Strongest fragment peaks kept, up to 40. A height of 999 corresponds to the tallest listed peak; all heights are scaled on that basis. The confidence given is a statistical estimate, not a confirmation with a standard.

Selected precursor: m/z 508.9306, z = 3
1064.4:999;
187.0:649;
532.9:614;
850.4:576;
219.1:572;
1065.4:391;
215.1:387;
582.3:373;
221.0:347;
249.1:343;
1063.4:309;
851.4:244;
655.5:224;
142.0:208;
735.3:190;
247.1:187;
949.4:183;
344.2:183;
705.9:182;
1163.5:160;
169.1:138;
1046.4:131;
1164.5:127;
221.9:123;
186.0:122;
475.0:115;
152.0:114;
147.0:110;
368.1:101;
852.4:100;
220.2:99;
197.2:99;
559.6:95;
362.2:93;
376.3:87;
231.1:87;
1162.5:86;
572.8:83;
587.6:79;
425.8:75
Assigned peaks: 147.0 is y1 +K, 376.3 is y3 +TK, 735.3 is y6 +TEE, 368.1 is y6++, 850.4 is y7 +D, 425.8 is y7++, 949.4 is y8 +V, 475.0 is y8++, 1064.4 is y9 +N(+0.98), 532.9 is y9++, 1163.5 is y10 +V, 582.3 is y10++, 215.1 is b2 +LT, 362.2 is b3 +F, 231.1 is b4++ +V, 1046.4 is y9-H2O, 187.0 is a2, 851.4 is y7 isotope, 1065.4 is y9 isotope, 1164.5 is y10 isotope
ID: LTFVN(+0.98)VDTEETKK - 0.99
Calculated mass: 1523.7719 Da
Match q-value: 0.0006
Observed mass: 1523.770 Da

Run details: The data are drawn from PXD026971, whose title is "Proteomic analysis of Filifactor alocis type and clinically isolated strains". The biological material was derived from Filifactor alocis. Recorded for this sample: material: cells; medium: fastidious anaerobe agar; time: 3 days; extract: tryptic digest (PreOmics iST). Enzymatic digestion was performed using trypsin. Spectra were recorded on Orbitrap Fusion using HCD fragmentation. MS2 resolution: low (0.5 m/z tolerance).